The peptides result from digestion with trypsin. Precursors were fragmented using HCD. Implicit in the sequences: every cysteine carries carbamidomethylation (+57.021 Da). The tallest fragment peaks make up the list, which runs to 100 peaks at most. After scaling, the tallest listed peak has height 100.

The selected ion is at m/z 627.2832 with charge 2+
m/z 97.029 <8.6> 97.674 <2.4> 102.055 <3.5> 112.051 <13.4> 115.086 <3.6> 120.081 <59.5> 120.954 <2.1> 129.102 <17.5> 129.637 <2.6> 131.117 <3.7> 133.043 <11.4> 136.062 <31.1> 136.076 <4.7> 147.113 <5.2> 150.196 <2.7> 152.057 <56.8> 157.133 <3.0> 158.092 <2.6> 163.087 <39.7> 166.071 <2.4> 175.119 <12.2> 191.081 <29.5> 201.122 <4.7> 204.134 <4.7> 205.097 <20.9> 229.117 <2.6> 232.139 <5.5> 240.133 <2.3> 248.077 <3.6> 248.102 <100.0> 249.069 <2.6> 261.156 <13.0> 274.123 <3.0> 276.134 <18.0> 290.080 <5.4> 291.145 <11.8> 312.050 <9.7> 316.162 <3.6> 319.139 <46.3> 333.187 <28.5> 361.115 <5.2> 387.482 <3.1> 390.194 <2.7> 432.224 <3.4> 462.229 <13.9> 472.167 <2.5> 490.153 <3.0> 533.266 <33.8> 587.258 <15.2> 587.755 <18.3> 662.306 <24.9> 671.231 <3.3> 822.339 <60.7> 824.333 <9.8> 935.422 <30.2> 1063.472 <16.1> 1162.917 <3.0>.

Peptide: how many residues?
It has 11 residues.

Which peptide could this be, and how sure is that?
#1 (+43.01)-FGALCEAETGR [0.99]

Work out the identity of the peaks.
102.055: immonium E
120.081: immonium F
133.043: immonium C(cam)
158.092: y1-17
163.087: a1
175.119: y1
191.081: b1
232.139: y2
248.102: b2
274.123: internal LC
290.080: internal CE
291.145: a3
316.162: y3-17
319.139: b3
333.187: y3
361.115: internal CEA
432.224: b4
462.229: y4
533.266: y5
662.306: y6
822.339: y7
935.422: y8
1063.472: y10

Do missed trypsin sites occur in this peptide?
Zero.

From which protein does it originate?
Agrin (AGRN, O00468), residues 542 to 552.

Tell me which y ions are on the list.
y1, y2, y3, y4, y5, y6, y7, y8 and y10.

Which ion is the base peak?
The m/z 248.102 peak is b2, meaning the first 2 residues (FG), charge 1+.